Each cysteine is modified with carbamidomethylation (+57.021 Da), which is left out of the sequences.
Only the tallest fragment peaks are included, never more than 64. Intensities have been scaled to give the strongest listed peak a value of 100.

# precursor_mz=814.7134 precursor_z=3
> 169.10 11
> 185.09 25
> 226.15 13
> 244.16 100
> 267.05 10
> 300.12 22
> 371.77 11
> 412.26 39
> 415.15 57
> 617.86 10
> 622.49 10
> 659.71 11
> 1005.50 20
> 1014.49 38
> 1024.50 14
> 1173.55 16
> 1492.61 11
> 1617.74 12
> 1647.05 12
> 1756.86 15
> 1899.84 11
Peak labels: 244.16 [y2 +PK] | 412.26 [y4 +PA] | 1014.49 [y18^2] | 185.09 [b2 +PS] | 300.12 [b3 +D] | 415.15 [b4 +D] | 226.15 [y2-18] | 1005.50 [y18-18^2]
Leading candidate: PSDDPFFSRPYEPSGSYTPAPK
Estimated probability: 60%
Neutral mass: 2441.118 Da

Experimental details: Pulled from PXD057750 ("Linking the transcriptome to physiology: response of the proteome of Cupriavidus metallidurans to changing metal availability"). Sample species: Cupriavidus metallidurans CH34. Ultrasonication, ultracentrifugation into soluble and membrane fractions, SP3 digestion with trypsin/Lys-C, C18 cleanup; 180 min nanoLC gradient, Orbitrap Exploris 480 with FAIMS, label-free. The sample: medium: Tris-buffered mineral salt medium with sodium gluconate. The digest was prepared with trypsin. The spectra come from Orbitrap Exploris 480, and fragmentation was by HCD.